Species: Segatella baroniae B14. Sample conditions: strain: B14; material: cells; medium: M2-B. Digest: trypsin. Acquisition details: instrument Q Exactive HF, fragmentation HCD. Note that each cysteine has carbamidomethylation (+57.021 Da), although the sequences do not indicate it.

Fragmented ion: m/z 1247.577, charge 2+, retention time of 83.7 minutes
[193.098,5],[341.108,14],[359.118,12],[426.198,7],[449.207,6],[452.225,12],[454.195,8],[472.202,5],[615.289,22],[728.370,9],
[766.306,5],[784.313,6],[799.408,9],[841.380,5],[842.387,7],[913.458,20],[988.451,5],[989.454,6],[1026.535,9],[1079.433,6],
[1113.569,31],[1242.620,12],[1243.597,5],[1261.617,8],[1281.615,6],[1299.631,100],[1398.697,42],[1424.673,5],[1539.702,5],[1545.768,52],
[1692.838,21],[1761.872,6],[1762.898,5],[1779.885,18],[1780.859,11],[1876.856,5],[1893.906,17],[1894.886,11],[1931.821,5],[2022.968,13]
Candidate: ENDIENSFFVGESINALYNYR
Chance of being right: 0.99
Calculated mass: 2493.1448 Da
Cleavages seen: 16 of 20
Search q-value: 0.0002
From protein: Outer membrane protein (PBR_0732, D8DT53)
Position in protein: 811-831
Protein's organism: Segatella baroniae
Order taken from the database: E1-D3, N19-R21
Matched peaks: 452.23 y3 | 615.29 y4 | 728.37 y5 | 799.41 y6 | 913.46 y7 | 1026.54 y8 | 1113.57 y9 | 1242.62 y10 | 1299.63 y11 | 1398.70 y12 | 1545.77 y13 | 1692.84 y14 | 1779.89 y15 | 1893.91 y16 | 2022.97 y17 | 359.12 b3 | 472.20 b4 | 1281.62 y11-H2O | 1761.87 y15-H2O | 341.11 b3-H2O | 454.20 b4-H2O | 784.31 b7-H2O | 1079.43 b9-NH3